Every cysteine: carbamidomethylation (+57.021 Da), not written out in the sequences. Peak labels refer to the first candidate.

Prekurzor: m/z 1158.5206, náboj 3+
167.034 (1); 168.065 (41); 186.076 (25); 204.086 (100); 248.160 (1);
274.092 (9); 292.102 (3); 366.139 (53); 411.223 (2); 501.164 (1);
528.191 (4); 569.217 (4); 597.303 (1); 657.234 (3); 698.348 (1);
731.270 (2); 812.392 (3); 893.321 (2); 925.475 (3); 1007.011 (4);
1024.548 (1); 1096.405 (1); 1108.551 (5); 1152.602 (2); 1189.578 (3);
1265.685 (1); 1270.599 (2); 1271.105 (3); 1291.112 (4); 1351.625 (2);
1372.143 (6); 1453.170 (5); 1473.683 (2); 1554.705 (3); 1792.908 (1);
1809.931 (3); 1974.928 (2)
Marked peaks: 168.065 (ox HexNAc-2H2O) | 186.076 (ox HexNAc-H2O) | 204.086 (ox HexNAc) | 248.160 (y2) | 366.139 (ox HexHexNAc) | 411.223 (y3) | 528.191 (ox Hex2HexNAc) | 597.303 (y4) | 698.348 (y5) | 812.392 (y6) | 925.475 (y7) | 1007.011 (Y1^2) | 1024.548 (y8) | 1108.551 (Y2^2) | 1152.602 (y9) | 1189.578 (Y3^2) | 1265.685 (y10) | 1270.599 (Y4^2) | 1271.105 (Y4^2 isotope) | 1351.625 (Y5^2) | 1809.931 (Y0)
Possible peptides:
1) LNDTTLQVLNTWYTK plus an N-glycan near 1664 Da; its composition is open [90%]

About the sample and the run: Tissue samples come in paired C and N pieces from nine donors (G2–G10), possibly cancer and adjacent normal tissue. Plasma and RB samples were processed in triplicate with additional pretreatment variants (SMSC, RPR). Peptides were generated by digestion with trypsin. The peptide ions were fragmented by HCD.